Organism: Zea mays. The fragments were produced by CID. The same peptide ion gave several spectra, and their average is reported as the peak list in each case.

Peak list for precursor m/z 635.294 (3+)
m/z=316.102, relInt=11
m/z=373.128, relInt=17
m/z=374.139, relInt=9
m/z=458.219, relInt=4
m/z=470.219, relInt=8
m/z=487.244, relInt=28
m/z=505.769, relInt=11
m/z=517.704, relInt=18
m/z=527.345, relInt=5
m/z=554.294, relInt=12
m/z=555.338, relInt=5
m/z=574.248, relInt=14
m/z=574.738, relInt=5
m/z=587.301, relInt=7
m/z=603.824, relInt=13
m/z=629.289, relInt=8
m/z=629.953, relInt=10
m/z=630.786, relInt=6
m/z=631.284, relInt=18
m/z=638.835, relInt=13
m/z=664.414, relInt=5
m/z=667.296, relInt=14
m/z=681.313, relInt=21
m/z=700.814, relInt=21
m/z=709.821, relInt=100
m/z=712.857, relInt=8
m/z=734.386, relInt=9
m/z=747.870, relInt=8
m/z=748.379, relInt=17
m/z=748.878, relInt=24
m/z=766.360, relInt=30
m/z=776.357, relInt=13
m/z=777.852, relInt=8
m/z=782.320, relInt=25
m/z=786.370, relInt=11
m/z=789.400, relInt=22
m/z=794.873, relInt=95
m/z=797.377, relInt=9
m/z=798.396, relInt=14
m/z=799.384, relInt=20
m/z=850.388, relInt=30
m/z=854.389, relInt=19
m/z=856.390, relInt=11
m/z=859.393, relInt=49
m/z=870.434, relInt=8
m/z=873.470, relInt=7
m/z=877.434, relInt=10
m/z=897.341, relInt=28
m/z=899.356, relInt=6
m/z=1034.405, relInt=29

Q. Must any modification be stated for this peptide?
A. Nope.

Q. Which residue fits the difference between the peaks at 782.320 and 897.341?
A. A difference of 115.021 is observed; it matches aspartate (D), residue mass 115.027.

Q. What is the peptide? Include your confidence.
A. DAEGLGTLLHDDYEEAR (prob. 99%)

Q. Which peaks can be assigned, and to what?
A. b4 at 373.128, y8²⁺ at 517.704, y9²⁺ at 574.248, p-H2O³⁺ at 629.289, y10²⁺ at 630.786, y5 at 667.296, y11²⁺ at 681.313, b13²⁺ at 700.814, y12²⁺ at 709.821, y13²⁺ at 766.360, y6 at 782.320, y14-NH3²⁺ at 786.370, y14²⁺ at 794.873, y15-H2O²⁺ at 850.388, y15²⁺ at 859.393, b9 at 870.434, y7 at 897.341, y8 at 1034.405

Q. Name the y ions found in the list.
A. y5, y6, y7, y8, y9, y10, y11, y12, y13, y14 and y15.